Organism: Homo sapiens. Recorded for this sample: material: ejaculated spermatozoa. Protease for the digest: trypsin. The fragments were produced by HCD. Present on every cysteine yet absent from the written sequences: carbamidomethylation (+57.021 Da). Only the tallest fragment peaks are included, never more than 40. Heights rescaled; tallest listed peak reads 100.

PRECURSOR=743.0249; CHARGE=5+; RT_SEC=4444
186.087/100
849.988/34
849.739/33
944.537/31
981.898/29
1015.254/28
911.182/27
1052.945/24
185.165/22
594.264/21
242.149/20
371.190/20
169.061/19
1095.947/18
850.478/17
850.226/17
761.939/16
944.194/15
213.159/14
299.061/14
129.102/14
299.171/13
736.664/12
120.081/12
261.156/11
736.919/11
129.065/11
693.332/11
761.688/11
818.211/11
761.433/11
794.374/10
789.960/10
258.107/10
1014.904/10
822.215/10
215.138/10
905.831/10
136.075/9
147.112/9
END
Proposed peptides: {"GQIQEIVLVGGSTRIPKIQKLLQDFFNGKELNK": "90%"}
Elemental formula: C168H280N46O48 | Monoisotopic mass: 3710.0883 Da | Share of listed intensity explained: 41% | Protein: Heat shock-related 70 kDa protein 2 (HSPA2, P54652) | Position in protein: 332-364 | Protein's organism: Homo sapiens | Observed mass: 3710.088 Da | Order not fixed by the main ion series: G1-Q2, Q4-V7, G10-L31
What each peak is: {"120.081": "immonium F", "129.102": "y(1)-H2O", "147.112": "y(1)", "169.061": "b(2)-NH3", "186.087": "b(2)", "261.156": "y(2)", "299.171": "b(3)", "371.190": "int IQE", "911.182": "y(24)^3+", "944.194": "y(25)^3+", "944.537": "y(25)^3+ iso1", "981.898": "y(26)^3+"}